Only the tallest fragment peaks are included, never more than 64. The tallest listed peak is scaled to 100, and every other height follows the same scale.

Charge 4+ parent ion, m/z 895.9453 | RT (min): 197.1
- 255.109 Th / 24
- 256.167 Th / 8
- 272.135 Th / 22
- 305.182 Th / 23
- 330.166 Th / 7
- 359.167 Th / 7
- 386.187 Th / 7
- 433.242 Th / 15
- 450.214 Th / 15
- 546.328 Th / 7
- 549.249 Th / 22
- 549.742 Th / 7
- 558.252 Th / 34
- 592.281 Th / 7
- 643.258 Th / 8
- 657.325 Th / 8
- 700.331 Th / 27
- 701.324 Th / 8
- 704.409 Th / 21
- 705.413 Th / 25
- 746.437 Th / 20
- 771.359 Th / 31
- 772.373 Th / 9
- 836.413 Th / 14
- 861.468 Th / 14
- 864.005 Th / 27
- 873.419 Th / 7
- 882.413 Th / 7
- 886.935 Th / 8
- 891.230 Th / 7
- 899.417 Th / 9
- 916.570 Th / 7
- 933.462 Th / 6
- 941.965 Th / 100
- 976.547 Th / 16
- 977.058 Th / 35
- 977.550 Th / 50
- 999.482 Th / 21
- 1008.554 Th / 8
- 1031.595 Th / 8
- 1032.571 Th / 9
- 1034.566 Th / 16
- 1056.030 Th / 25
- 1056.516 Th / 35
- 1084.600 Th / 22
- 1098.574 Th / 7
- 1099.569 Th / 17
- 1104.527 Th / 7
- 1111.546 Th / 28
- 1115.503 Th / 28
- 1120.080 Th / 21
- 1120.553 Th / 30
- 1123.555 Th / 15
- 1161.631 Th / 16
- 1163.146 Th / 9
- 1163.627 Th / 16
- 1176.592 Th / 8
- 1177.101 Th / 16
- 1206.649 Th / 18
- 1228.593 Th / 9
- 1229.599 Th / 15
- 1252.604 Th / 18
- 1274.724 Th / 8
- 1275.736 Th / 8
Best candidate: NQKDDVAQTDLLQIDPNFGSKEDFDSLLQSAK isolated at M+1, 90%
Theoretical neutral mass: 3578.7377 Da
Matched intensity: 50%
Backbone bonds with an ion: 17 of 31
Species: Homo sapiens
Precursor neutral mass: 3579.752 Da (M+1 peak)
Residues the ladder does not order: N1-V6, T9-D10, L12-Q13, P16-N17, F18-K21, S26-L27, S30-K32
Explained peaks:
305.18	y3
330.17	int(TDL)
386.19	b7^2
433.24	y4
450.21	b8^2
546.33	y5
549.25	b10-H2O^2
549.74	b10-NH3^2
558.25	b10^2
700.33	b6
746.44	y7
771.36	b7
836.41	y15^2
861.47	y8
899.42	b8
933.46	y17-NH3^2
941.97	y17^2
999.48	y18^2
1008.55	y9
1056.03	y19^2
1111.55	y20-NH3^2
1115.50	b10
1123.56	y10
1176.59	y21^2
1177.10	y21^2 13C
1228.59	b11
1229.60	b11 13C
1252.60	y11

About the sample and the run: The biological material was derived from Homo sapiens. The sample: material: colon mucosa biopsy; clinical group: rheumatoid arthritis, gastrointestinal healthy; method: label-free LC-MS/MS, Q Exactive Plus, positive DDA. The digestion used trypsin. Fragmentation: HCD.